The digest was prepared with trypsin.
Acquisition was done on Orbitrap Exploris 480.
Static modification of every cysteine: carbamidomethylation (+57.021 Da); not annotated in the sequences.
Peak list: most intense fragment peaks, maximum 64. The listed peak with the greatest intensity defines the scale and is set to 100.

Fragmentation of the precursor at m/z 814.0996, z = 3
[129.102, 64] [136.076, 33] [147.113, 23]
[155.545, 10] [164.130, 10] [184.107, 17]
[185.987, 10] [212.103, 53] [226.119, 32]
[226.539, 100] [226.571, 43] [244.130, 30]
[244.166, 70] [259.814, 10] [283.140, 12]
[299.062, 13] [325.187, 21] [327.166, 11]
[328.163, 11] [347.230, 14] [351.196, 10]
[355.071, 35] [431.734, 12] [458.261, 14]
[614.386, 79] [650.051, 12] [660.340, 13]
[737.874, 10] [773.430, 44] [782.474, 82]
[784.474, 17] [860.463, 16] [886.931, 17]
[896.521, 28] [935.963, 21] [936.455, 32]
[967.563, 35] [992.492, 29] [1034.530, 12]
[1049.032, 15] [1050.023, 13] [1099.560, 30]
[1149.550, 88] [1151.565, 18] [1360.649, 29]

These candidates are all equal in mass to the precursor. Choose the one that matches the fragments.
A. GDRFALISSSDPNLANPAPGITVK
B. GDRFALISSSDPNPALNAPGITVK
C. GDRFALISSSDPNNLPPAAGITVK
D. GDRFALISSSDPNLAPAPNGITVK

Option A: GDRFALISSSDPNLANPAPGITVK.

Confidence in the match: very high, 99%
What each peak is:
m/z 129.102: y1-H2O
m/z 147.113: y1
m/z 226.119: internal APG
m/z 283.140: internal ANP
m/z 325.187: internal PNL
m/z 347.230: y3
m/z 614.386: y6
m/z 660.340: b6
m/z 773.430: b7
m/z 782.474: y8
m/z 860.463: b8
m/z 896.521: y9
m/z 967.563: y10
m/z 1034.530: b10
m/z 1149.550: b11
m/z 1360.649: b13